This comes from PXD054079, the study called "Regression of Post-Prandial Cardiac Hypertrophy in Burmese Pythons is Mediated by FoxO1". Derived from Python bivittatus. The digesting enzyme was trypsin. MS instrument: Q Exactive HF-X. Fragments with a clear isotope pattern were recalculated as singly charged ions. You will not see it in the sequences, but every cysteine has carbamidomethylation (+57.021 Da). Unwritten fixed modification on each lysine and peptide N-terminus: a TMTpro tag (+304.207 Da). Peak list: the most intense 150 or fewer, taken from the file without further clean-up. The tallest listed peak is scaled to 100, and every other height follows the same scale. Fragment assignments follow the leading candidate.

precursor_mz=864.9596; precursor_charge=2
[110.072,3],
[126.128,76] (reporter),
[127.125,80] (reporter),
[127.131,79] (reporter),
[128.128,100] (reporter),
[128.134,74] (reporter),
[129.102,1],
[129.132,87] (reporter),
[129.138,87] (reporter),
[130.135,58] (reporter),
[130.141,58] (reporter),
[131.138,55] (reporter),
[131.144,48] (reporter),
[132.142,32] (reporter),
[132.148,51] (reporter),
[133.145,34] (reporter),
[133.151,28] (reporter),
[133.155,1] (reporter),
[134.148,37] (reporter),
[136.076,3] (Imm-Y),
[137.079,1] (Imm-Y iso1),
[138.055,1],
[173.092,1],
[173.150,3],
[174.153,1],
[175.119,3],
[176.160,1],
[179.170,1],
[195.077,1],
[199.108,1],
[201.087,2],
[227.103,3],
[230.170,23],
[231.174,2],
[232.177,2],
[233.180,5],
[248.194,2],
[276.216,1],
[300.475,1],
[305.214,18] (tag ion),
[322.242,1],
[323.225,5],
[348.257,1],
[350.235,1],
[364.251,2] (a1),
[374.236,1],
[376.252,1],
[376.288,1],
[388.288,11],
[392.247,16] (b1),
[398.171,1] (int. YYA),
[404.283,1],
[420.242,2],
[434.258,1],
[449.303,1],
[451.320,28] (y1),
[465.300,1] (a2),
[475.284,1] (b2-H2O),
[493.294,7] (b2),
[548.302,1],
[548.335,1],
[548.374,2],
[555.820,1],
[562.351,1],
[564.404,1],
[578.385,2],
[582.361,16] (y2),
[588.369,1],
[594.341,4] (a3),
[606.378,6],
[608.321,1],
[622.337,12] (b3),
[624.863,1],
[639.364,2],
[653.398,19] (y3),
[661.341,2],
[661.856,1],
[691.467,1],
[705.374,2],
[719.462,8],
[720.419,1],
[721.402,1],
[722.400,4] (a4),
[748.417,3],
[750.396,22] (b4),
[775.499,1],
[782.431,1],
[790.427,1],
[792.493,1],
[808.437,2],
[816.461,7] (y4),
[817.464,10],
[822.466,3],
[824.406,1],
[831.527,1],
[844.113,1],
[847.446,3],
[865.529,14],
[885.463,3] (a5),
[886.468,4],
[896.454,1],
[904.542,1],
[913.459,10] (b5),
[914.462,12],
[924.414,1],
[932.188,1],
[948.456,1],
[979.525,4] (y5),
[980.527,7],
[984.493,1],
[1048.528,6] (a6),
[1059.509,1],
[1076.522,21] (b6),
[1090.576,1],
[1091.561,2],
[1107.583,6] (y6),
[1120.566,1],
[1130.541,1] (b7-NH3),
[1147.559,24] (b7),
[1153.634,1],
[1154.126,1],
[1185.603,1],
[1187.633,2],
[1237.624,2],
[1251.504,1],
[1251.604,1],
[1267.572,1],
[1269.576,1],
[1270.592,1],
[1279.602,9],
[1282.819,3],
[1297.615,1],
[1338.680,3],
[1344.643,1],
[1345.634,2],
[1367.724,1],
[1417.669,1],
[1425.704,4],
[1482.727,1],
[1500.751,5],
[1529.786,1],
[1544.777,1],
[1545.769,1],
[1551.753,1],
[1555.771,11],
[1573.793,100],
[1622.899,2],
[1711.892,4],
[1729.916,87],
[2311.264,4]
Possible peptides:
1. STEQYYAMK: 0.99
Modifications: only the fixed ones; Elemental formula: C65[13C]14H123N13[15N]4O23S; Error: -0.2 ppm; Cleavages seen: 8 of 8; Protein: cAMP-dependent protein kinase (PRKACB, A0A9F2KV42); Location: 112-120; Taxon: Python bivittatus; Precursor neutral mass: 1727.905 Da; Order taken from the database: none